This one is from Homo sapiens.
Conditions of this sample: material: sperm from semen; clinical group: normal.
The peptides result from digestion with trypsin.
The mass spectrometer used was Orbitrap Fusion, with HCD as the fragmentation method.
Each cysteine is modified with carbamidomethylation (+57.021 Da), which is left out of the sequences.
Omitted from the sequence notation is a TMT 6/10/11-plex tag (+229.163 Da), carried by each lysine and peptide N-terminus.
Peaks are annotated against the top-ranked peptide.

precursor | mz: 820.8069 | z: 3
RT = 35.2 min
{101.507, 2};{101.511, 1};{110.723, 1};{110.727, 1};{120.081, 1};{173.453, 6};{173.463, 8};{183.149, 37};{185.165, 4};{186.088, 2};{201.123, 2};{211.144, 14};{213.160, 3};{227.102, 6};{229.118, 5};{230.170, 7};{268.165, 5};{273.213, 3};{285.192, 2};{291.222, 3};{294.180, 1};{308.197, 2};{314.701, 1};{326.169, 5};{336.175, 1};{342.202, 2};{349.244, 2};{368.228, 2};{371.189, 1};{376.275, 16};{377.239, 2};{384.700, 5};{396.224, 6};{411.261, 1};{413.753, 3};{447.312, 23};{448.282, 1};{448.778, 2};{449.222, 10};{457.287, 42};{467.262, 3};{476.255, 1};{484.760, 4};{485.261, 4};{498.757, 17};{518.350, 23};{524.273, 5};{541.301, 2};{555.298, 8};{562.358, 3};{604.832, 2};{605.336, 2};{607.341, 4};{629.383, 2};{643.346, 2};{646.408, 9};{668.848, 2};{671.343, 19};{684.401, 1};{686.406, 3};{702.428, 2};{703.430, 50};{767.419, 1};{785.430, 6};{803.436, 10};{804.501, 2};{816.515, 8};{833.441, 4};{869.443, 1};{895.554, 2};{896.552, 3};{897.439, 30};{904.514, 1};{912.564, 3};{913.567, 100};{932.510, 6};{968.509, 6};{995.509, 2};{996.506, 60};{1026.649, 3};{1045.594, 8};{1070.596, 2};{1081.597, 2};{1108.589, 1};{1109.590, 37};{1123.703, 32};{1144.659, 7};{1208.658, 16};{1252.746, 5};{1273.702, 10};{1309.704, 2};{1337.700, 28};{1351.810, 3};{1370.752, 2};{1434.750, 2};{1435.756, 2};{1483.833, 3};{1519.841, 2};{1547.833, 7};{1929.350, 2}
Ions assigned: 376.275 -> y1, 447.312 -> y2, 518.350 -> y3, 646.408 -> y4, 703.430 -> y5, 816.515 -> y6, 913.567 -> y7, 457.287 -> y7(2+), 1026.649 -> y8, 1123.703 -> y9, 562.358 -> y9(2+), 1252.746 -> y10, 1351.810 -> y11, 377.239 -> b1, 524.273 -> b2, 671.343 -> b3, 897.439 -> b5, 996.506 -> b6, 1109.590 -> b7, 1208.658 -> b8, 1337.700 -> b9, 1434.750 -> b10, 1547.833 -> b11, 629.383 -> y4-NH3, 686.406 -> y5-NH3, 448.778 -> y7-NH3(2+), 607.341 -> b3-CH4SO, 833.441 -> b5-CH4SO, 932.510 -> b6-CH4SO, 1045.594 -> b7-CH4SO, 1144.659 -> b8-CH4SO, 1273.702 -> b9-CH4SO, 1370.752 -> b10-CH4SO, 1483.833 -> b11-CH4SO, 349.244 -> a1, 643.346 -> a3, 869.443 -> a5, 968.509 -> a6, 1081.597 -> a7, 1309.704 -> a9, 1519.841 -> a11, 183.149 -> int. PI-CO, 185.165 -> int. VI-CO, 186.088 -> int. GQ, 201.123 -> int. EV-CO, 211.144 -> int. PI, 213.160 -> int. VI, 227.102 -> int. PE, 229.118 -> int. EV, 268.165 -> int. PIG, 308.197 -> int. PIP, 326.169 -> int. PEV, 342.202 -> int. EVI, 396.224 -> int. PIGQ, 467.262 -> int. PIGQA, 120.081 -> imm(F), 230.170 -> intact tag, 1435.756 -> b10 M+1
Candidate: FM(ox)FPEVIVEPIPIGQAAK
Est. probability: 0.99
Error: +3.4 ppm
Bonds covered: 16 of 17
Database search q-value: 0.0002
Species: Homo sapiens
Precursor neutral mass: 2459.399 Da